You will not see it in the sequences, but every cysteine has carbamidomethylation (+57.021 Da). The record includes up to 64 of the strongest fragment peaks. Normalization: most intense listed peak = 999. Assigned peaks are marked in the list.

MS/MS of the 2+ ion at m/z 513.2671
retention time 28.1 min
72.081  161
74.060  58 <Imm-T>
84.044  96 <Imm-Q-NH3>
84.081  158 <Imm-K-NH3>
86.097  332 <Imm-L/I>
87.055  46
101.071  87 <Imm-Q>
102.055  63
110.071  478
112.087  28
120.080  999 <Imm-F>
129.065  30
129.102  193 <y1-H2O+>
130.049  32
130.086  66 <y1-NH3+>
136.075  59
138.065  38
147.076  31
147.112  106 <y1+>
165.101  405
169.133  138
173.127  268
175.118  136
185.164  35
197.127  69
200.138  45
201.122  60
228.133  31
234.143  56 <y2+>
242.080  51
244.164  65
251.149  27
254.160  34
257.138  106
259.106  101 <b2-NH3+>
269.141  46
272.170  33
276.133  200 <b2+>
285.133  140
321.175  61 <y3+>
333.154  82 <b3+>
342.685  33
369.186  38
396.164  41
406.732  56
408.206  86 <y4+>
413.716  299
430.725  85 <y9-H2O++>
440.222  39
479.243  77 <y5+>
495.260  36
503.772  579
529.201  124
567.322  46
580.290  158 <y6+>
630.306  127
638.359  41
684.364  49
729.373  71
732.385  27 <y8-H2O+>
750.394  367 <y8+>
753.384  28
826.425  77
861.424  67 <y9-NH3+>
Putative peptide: FQGITASSSK
Conf.: almost certain
Not ruled out: none close
Mods: none
Error: +0.7 ppm
Backbone bonds with an ion: 8 of 9
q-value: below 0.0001
Source protein: Zgc:77056 (KIAA1143, A0A671VNJ4)
Observed mass: 1024.520 Da
Residues whose order the peaks leave open: F1-Q2

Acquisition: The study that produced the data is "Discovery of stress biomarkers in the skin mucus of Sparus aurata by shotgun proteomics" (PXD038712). The sample originates from Sparus aurata. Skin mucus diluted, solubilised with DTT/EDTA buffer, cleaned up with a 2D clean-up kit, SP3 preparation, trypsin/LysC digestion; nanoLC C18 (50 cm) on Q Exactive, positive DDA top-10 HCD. Protein digestion was performed with trypsin. Acquisition instrument: Q Exactive.